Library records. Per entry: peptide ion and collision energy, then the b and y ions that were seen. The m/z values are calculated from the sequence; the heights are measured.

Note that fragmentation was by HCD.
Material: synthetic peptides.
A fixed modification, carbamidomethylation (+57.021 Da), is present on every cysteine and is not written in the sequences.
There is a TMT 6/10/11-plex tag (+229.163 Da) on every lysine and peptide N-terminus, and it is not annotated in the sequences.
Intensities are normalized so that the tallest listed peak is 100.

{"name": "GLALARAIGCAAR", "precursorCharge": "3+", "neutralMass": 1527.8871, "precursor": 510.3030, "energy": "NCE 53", "moz": [175.119, 246.156, 287.192, 317.193, 400.276, 406.271, 441.790, 471.313, 477.224, 498.332, 526.843, 534.245, 584.397, 647.329, 655.434, 718.366], "rel": [79, 9, 42, 12, 70, 16, 4, 100, 5, 3, 8, 22, 38, 10, 13, 11], "ion": ["y1", "y2", "b1", "y3", "b2", "b6^2", "b7^2", "b3", "y4", "b8^2", "b9^2", "y5", "b4", "y6", "b5", "y7"]}

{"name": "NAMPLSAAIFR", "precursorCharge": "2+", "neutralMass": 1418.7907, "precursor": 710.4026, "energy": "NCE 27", "moz": [175.119, 322.187, 344.213, 415.250, 546.291, 664.378, 777.462, 874.515, 914.497, 985.534, 1005.555, 1076.592, 1098.618, 1245.686], "rel": [48, 8, 36, 52, 100, 6, 5, 79, 8, 19, 22, 25, 18, 13], "ion": ["y1", "y2", "b1", "b2", "b3", "y6", "y7", "y8", "b7", "b8", "y9", "y10", "b9", "b10"]}

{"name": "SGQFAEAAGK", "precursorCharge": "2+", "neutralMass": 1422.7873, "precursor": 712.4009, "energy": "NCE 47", "moz": [317.202, 374.224, 376.276, 433.297, 502.282, 504.334, 575.371, 649.351, 704.414, 720.388, 775.451, 849.430, 920.468, 922.520, 991.505], "rel": [45, 43, 30, 43, 100, 32, 29, 55, 12, 34, 12, 38, 15, 4, 4], "ion": ["b1", "b2", "y1", "y2", "b3", "y3", "y4", "b4", "y5", "b5", "y6", "b6", "b7", "y7", "b8"]}